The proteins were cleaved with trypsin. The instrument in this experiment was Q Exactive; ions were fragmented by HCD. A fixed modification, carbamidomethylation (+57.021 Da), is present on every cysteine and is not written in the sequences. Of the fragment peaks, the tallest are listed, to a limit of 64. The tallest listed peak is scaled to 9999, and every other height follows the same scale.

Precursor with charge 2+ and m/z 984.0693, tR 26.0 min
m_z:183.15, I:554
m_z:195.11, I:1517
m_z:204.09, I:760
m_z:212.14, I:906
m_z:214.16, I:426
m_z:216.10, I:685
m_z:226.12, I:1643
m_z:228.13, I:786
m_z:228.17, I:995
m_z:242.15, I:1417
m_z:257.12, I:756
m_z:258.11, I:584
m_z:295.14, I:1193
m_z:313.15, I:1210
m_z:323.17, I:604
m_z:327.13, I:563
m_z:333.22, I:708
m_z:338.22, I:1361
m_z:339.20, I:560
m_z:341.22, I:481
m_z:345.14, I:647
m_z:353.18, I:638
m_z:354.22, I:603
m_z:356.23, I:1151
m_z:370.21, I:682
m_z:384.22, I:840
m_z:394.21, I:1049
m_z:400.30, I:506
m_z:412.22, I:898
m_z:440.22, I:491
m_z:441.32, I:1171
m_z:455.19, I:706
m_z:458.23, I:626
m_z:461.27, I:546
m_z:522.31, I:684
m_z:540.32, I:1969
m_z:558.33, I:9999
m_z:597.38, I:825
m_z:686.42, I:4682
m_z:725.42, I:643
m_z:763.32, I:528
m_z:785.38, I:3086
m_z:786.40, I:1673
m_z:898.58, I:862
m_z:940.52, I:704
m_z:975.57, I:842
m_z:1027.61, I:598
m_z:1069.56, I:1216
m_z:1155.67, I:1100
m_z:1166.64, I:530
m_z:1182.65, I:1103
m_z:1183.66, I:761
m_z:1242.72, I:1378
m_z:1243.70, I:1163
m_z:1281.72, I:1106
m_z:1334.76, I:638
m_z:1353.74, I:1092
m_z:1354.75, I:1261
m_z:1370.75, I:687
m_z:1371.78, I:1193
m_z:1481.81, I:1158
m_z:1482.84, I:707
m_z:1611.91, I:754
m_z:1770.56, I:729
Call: KVQLQQSGAELVKPGASVK (confident)
Mods: none
Chemical formula: C86H151N25O27
Precursor error: +1.5 ppm
Matched intensity: 67%
Bonds covered: 12 of 18
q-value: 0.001
Termini: one end was not made by the enzyme
Peak labels:
214.16,QL-CO internal
216.10,QS internal
226.12,PGA internal
228.13,VQ internal
228.17,b2
242.15,QL internal
257.12,QQ internal
258.11,GAE internal
313.15,PGAS internal
333.22,y3
338.22,b3-H2O
339.20,b3-NH3
341.22,VQL internal
345.14,SGAE internal
354.22,KPGA internal
356.23,b3
370.21,QLQ internal
412.22,PGASV internal
461.27,y5
540.32,y6-H2O
558.33,y6
597.38,b5
686.42,y7
725.42,b6
898.58,y9
940.52,b9
975.57,precursor-NH3^2
1027.61,y10
1069.56,b10
1155.67,y12
1182.65,b11
1242.72,y13
1281.72,b12
1353.74,y14-NH3
1354.75,y14-NH3+i
1370.75,y14
1481.81,y15-NH3
1611.91,y16